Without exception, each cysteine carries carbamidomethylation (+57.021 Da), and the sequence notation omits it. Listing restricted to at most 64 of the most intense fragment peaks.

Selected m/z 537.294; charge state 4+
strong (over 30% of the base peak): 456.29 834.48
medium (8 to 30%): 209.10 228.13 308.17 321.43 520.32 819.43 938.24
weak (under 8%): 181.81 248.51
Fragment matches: 456.29 = y4, 209.10 = b2 +AH, 308.17 = b3 +V, 520.32 = b5 +IV
Peptide: AHVIVMAATNRPNSIDPALR (confidence 60%); something unlisted (confidence 40%)
Neutral mass: 2145.147 Da

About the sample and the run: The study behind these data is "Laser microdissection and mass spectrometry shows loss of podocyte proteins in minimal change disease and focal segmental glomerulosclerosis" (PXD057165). The material is from Homo sapiens. The sample: material: kidney glomeruli (laser-microdissected, FFPE biopsy); clinical group: minimal change disease. The protein sample was treated with trypsin for digestion. Spectra from Q Exactive.